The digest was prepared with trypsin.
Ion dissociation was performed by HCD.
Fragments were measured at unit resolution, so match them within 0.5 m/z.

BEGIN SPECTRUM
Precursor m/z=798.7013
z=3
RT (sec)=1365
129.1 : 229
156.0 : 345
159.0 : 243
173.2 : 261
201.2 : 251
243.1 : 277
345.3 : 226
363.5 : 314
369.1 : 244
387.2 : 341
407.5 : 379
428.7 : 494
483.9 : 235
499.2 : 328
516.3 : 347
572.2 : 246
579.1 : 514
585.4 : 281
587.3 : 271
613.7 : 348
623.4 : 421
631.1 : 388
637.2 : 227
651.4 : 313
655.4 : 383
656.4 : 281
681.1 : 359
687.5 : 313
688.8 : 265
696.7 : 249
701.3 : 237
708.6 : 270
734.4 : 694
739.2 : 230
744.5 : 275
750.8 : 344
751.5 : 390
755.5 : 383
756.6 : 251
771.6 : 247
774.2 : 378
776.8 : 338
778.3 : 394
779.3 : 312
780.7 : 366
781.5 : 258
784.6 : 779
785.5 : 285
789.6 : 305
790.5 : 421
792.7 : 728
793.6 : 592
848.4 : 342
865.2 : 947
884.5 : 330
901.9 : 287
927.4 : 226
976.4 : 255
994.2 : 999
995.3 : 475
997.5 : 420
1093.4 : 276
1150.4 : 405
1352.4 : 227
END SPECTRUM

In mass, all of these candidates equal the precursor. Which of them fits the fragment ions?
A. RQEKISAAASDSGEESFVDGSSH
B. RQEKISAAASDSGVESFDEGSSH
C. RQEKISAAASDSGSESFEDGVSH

Answer: B
Match counts for b and y ions: 13 for A, 18 for B and 12 for C.

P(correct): 99%
Peak identities:
- a1+, 129.1
- y1+, 156.0
- y2+, 243.1
- y4-H2O+, 369.1
- y4+, 387.2
- b7++, 407.5
- y5+, 516.3
- b11++, 579.1
- y6+, 631.1
- b5-H2O+, 637.2
- b13++, 651.4
- b5+, 655.4
- b14++, 701.3
- y15++, 755.5
- y7+, 778.3
- precursor-H2O+++, 792.7
- y8+, 865.2
- b8+, 884.5
- y9-H2O+, 976.4
- y9+, 994.2
- y9+ 13C, 995.3
- y10+, 1093.4
- y11+, 1150.4
- y13+, 1352.4